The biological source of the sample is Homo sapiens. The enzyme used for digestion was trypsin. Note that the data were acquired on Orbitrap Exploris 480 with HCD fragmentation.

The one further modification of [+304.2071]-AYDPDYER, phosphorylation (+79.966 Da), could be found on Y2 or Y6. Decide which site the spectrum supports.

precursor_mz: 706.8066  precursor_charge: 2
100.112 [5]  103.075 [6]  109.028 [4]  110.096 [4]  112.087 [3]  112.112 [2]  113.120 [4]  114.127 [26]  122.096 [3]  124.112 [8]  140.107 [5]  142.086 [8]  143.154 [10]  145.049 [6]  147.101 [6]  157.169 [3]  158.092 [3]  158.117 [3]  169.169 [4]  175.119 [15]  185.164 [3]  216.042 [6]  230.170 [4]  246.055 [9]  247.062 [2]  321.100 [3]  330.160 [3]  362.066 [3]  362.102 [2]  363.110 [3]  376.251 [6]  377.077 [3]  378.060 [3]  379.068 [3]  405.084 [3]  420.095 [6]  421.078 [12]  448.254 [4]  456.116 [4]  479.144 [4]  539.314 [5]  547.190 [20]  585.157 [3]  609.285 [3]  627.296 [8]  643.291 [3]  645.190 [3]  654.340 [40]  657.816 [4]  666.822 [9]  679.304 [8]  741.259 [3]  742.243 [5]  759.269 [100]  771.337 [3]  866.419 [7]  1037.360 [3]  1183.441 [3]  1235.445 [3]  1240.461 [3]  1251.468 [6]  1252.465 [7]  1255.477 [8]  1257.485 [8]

Site assignment: Y6 ([+304.2071]-AYDPDY[+79.9663]ER). Checked against y(3) at 547.190, b(3) at 654.340 and y(5) at 759.269: Y6 fits, no fit for Y2.

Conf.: 0.99
Peaks accounted for:
ion	m/z
y(1)	175.12
y(3)	547.19
y(5)	759.27
y(7)	1037.36
b(1)	376.25
b(2)	539.31
b(3)	654.34
b(5)	866.42
y(1)-17	158.09
y(4)-17	645.19
y(5)-18	741.26
y(5)-17	742.24
parent-98(2+)	657.82
int(PDY[+79.9663])	456.12
int(PDY[+79.9663]E)	585.16
imm. R-17	112.09
imm. Y(ph)	216.04